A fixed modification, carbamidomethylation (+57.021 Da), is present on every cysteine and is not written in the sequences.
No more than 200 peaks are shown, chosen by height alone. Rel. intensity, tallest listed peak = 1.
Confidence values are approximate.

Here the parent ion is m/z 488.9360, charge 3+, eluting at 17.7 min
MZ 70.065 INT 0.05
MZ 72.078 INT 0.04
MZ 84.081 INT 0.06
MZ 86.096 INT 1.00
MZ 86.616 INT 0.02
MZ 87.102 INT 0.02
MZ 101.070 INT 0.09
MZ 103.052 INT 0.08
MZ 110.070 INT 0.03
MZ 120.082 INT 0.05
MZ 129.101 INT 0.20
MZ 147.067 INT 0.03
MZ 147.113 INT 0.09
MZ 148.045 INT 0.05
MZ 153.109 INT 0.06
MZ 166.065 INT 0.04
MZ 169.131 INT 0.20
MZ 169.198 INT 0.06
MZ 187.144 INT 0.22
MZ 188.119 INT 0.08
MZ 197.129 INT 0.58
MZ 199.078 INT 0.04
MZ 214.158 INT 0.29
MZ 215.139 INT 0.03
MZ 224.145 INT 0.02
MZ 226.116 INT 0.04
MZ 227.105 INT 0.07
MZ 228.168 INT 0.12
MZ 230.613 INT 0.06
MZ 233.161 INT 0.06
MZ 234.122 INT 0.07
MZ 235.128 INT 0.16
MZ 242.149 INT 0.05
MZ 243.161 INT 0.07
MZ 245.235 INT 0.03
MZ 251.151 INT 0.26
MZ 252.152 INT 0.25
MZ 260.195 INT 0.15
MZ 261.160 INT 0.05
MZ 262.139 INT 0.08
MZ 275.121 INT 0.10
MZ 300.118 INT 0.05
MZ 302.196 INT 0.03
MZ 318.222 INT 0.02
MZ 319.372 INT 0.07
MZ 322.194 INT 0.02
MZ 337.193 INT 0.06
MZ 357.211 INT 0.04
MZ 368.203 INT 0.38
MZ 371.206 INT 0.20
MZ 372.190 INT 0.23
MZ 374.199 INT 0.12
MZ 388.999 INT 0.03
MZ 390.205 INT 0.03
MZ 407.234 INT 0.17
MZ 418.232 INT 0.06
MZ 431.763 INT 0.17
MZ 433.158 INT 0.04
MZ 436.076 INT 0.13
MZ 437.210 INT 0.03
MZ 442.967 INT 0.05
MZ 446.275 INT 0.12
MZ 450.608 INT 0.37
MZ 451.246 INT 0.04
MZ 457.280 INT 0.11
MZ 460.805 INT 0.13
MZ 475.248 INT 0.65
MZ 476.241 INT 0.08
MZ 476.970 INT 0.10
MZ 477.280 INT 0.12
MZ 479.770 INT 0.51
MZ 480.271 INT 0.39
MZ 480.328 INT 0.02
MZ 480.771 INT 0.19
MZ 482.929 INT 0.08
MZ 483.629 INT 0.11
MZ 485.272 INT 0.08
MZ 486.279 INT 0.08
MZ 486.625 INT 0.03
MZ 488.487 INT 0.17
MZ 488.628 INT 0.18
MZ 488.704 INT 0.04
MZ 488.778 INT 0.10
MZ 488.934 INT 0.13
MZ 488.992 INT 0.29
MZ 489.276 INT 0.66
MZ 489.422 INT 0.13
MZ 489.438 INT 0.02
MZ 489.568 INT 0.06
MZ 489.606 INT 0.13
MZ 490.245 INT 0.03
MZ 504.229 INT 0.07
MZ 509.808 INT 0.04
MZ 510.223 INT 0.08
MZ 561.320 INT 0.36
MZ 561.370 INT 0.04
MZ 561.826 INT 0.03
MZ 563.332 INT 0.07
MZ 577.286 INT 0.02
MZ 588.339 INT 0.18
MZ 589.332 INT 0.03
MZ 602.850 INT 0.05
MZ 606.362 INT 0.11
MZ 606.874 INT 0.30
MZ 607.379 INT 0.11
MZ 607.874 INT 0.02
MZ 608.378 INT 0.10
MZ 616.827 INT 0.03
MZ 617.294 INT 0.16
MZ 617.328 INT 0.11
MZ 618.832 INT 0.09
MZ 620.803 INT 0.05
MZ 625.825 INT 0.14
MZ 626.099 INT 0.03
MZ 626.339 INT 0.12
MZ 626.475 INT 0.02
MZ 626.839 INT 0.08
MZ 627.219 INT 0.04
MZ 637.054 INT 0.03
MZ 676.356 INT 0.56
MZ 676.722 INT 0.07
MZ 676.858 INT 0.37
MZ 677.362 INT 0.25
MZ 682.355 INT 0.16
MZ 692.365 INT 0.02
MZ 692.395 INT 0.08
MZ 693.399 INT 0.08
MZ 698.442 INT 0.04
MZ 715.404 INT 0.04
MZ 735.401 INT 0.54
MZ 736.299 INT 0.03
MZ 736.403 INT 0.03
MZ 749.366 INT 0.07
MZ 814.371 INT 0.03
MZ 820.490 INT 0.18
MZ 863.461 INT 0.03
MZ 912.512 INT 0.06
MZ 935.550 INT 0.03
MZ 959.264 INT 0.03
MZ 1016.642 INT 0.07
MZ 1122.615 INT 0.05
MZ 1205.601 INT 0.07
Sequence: ITESDVKGELFVK
Posterior probability: 95%
Modified residues: none
Chemical formula: C66H109N15O22
Monoisotopic mass: 1463.7872 Da
Share of listed intensity explained: 27%
Backbone bonds with an ion: 7 of 12
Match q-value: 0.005
Order taken from the database: S4-V6, G8-L10, F11-V12
Interpreted peaks:
imm(L/I) 86.096
y3^2+ 197.129
y12^2+ 676.356
y12^2+ isotope 676.858
y10^2+ 561.320
y12^2+ 2nd isotope 677.362
a2 187.144
y1-18 129.101
y7 820.490
y11^2+ 625.825
parent^3+ 488.934
y2-18 228.168
y11-17^2+ 617.328
y1 147.113
y6 692.395
parent-18^3+ 482.929
imm(K-17) 84.081
imm(F) 120.082
imm(V) 72.078
internal TESD 433.158
b2 215.139
y10^2+ isotope 561.826
y11-18^2+ 616.827

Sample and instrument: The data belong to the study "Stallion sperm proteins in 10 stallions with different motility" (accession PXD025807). The sample originates from Equus caballus. Sample details: material: spermatozoa; method: reversed-phase UHPLC, positive ESI, Q-TOF, auto MS/MS, label-free. Proteins were cut into peptides with trypsin. Fragmentation was done with CID.